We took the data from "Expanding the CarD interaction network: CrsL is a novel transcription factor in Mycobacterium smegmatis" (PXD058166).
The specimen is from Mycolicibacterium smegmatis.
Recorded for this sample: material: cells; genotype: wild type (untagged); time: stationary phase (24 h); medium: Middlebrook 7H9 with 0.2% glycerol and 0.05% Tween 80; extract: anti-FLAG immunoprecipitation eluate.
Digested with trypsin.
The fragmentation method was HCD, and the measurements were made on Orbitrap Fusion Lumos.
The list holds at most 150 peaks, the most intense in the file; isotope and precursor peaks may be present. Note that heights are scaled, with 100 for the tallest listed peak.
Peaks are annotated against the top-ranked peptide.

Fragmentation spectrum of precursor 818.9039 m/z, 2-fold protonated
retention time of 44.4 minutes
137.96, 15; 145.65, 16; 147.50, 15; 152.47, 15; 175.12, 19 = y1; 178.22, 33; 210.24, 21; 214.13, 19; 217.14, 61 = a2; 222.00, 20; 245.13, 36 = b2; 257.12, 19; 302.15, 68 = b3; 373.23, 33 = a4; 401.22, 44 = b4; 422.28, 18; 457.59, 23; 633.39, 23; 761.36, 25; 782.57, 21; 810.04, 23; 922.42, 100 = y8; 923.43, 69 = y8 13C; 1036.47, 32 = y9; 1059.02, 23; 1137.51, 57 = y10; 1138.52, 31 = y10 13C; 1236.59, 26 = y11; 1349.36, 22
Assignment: MLGVVTNPTFTDADR
Conf.: near certain
Alternative assignments: none in contention
Modified residues: none; Elemental formula: C70H113N19O24S; Theoretical neutral mass: 1635.7927 Da; Matched intensity: 62%; Bond coverage: 7 of 14; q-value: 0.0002; From protein: Cholesterol oxidase (MSMEG_1604, A0QSU5); Residues: 126-140; Species: Mycolicibacterium smegmatis; Precursor neutral mass: 1635.793 Da; Order not fixed by the main ion series: M1-L2, P8-D14